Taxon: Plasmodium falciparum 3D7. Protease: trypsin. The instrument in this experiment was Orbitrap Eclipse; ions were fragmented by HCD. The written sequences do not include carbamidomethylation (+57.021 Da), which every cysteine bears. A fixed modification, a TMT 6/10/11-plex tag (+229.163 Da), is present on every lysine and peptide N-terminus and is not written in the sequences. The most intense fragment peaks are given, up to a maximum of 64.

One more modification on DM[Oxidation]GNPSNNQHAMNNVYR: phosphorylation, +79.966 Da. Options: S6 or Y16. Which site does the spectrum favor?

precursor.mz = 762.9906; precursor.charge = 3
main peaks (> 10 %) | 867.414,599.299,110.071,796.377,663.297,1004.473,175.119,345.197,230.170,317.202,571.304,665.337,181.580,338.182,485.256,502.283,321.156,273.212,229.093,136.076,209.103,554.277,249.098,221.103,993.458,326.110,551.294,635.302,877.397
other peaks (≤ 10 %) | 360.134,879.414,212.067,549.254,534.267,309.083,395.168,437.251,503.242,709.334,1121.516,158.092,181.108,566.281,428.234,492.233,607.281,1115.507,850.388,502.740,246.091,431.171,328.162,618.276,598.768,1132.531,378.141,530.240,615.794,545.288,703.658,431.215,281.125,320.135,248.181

Modification site S6, peptide DM[Oxidation]GNPS[Phospho]NNQHAMNNVYR. Evidence: y6 at 796.377, y7 at 867.414 and y8 at 1004.473. Fits S6. Does not fit Y16.

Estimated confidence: 99%
Identified fragments: 867.414 is y7; 599.299 is b4-CH4SO; 110.071 is imm H; 796.377 is y6; 663.297 is b4; 1004.473 is y8; 175.119 is y1; 345.197 is b1; 230.170 is whole tag; 317.202 is a1; 665.337 is y5; 338.182 is y2; 485.256 is b3-CH4SO; 321.156 is y2-NH3; 229.093 is internal NN; 136.076 is imm Y; 209.103 is internal HA; 551.294 is y4; 635.302 is a4; 360.134 is internal MNN; 549.254 is b3; 534.267 is y4-NH3; 437.251 is y3; 503.242 is y8++ iso1; 158.092 is y1-NH3; 181.108 is internal HA-CO; 428.234 is b2-CH4SO; 492.233 is b2; 1115.507 is y9-NH3; 850.388 is y7-NH3; 502.740 is y8++; 246.091 is internal MN; 431.171 is internal AMNN; 328.162 is internal NNV; 1132.531 is y9